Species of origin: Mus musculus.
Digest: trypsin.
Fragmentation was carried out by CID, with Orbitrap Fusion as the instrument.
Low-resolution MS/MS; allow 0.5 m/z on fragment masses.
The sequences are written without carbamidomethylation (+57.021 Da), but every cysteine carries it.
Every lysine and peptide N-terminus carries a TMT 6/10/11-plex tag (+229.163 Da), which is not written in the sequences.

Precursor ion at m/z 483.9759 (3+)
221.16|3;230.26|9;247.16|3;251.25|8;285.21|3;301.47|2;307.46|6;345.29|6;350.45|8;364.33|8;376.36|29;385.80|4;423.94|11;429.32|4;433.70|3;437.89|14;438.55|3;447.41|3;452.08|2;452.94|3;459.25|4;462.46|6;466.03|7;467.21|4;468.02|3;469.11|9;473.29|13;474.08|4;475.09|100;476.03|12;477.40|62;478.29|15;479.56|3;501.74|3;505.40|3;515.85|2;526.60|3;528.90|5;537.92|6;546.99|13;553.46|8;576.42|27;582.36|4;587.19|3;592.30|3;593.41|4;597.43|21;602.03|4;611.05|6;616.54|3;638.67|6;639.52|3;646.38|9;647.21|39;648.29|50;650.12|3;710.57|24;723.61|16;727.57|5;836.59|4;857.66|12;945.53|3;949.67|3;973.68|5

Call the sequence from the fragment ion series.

The precursor, m/z 483.9759 with charge state 3+, has neutral mass 1448.906 Da.

Reading from the C-terminal end, the y series starts at water plus a proton (19.018):
y1 376.36: +357.34 = K(+229.16)
y2 477.40: +101.04 = T
y3 576.42: +99.02 = V
y4 723.61: +147.19 = F
y5 836.59: +112.98 = L/I
y6 949.67: +113.08 = L/I
What remains between the final y ion and the whole peptide (MH+)? 500.24 = possibly D + R, after taking off the terminal +229.16

Stepping through the b ions from the N-terminus, beginning from a proton (1.007):
b1 345.29: +344.28 = D with the terminal +229.16
b? 727.57: +382.28 = a gap of unknown composition
b? 973.68: +246.11 = possibly D + M, or F + V, or M(+15.99) + V
Step from the last b ion to MH+ less water: 458.22 = possibly K(+229.16) + T

b 345.29 plus y 949.67 differs from the neutral mass plus two protons by 155.96 = R

Matched peptide: DRIIFVTK. Calculated mass: 1448.912 Da. Caveat: nothing in these steps tells L from I.

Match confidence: confident
Marked peaks: y1 = 376.36, y2 = 477.40, y3 = 576.42, y4 = 723.61, y5 = 836.59, y6 = 949.67, y6^2 = 475.09, y7^2 = 553.46, b1 = 345.29, b2^2 = 251.25, b4 = 727.57, b4^2 = 364.33, b5^2 = 437.89, b6 = 973.68, b7^2 = 537.92, b3-NH3 = 597.43, a2 = 473.29